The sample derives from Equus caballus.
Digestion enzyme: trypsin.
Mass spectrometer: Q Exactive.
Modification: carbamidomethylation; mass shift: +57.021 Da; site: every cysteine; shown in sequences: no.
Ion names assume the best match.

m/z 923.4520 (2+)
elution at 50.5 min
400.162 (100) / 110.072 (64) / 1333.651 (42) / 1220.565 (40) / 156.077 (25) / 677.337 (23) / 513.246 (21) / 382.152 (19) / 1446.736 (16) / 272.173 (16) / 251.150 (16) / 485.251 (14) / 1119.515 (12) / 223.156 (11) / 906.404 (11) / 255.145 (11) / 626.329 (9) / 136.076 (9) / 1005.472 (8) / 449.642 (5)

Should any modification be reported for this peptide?
No reportable modification.

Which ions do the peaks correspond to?
| m/z | ion |
|---|---|
| 272.173 | y2 |
| 677.337 | y5 |
| 906.404 | y7 |
| 1005.472 | y8 |
| 1119.515 | y9 |
| 1220.565 | y10 |
| 1333.651 | y11 |
| 1446.736 | y12 |
| 400.162 | b3 |
| 513.246 | b4 |
| 626.329 | b5 |
| 255.145 | y2-NH3 |
| 382.152 | b3-H2O |
| 485.251 | a4 |
| 223.156 | int HL-CO |
| 251.150 | int HL |
| 110.072 | immonium H |
| 136.076 | immonium Y |

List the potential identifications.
{"FDHLITNVNDNYQPR": "99%"}

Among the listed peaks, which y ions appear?
y2, y5, y7, y8, y9, y10, y11 and y12.

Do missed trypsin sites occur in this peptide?
Zero.

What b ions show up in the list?
b3, b4 and b5.

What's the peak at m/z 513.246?
Identity of m/z 513.246: b4 - the first 4 residues (FDHL), charge 1+.